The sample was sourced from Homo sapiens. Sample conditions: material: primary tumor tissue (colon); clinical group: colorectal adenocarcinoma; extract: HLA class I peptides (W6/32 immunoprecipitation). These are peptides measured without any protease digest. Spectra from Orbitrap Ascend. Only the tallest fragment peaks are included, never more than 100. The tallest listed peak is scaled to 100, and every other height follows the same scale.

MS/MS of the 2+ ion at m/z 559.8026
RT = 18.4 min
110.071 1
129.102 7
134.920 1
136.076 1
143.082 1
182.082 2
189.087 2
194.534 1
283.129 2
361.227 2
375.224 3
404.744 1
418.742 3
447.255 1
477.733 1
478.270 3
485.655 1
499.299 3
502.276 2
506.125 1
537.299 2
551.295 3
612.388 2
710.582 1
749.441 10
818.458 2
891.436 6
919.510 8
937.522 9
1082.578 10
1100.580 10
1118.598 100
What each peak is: 182.082 -> y1+ +Y | 283.129 -> y2+ +T | 891.436 -> y7+ | 499.299 -> b4+ | 612.388 -> b5+ +I | 749.441 -> b6+ +H | 375.224 -> b6++ | 418.742 -> b7++ +S | 937.522 -> b8+ +T | 818.458 -> b7-H2O+ | 919.510 -> b8-H2O+ | 551.295 -> precursor-NH3++ | 1118.598 -> precursor+ | 110.071 -> imm H | 136.076 -> imm Y
Assignment: VKDRIHSTY [99%]
Calculated mass: 1117.5880 Da
Precursor error: +2.4 ppm
Bonds covered: 6 of 8
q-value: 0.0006
Protein match: Growth hormone-inducible transmembrane protein (GHITM, Q9H3K2)
Location: 120-128
Protein's organism: Homo sapiens
Residues the ladder does not order: V1-K2, D3-R4